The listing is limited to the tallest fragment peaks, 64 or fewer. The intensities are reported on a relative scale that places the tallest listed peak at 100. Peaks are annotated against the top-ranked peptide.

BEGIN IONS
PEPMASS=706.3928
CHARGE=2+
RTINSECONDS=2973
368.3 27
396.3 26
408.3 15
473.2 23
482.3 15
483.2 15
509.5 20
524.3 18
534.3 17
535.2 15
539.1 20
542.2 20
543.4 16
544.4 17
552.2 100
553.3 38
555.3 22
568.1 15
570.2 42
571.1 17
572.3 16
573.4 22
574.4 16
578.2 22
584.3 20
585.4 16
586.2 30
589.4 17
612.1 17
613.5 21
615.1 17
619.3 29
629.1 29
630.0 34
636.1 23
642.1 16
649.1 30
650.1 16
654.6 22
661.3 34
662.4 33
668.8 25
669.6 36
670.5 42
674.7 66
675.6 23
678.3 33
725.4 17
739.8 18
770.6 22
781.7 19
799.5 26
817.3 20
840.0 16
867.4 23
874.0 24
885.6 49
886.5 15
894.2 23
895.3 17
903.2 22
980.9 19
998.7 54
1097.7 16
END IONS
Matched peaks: y4 = 473.2 | y6 +PV = 669.6 | y7 +T = 770.6 | y8 +D = 885.6 | y9 +L = 998.7 | y10 +V = 1097.7 | b4-H2O = 396.3 | b5-H2O = 509.5 | b7-H2O = 725.4 | y8 13C = 886.5
Rank 1: EQGVLDTPVVNIK
Match confidence: 99%
Calculated monoisotopic mass: 1410.7718 Da
Error: -0.6 ppm
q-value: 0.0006
Source protein: DUF7759 domain-containing protein (TCDM_02518, V5BVR1)
Residues: 45-57
Organism: Trypanosoma cruzi
Precursor neutral mass: 1410.771 Da
Order taken from the database: E1-G3, P8-V9, V10-K13

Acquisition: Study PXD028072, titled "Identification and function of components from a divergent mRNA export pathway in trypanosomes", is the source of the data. The material is from Trypanosoma cruzi Dm28c. Sample conditions: strain: Dm28c; genotype: wild type. Peptides were generated by digestion with trypsin. The measurements were made on LTQ Orbitrap XL ETD. Expect fragment mass errors of up to 0.5 m/z.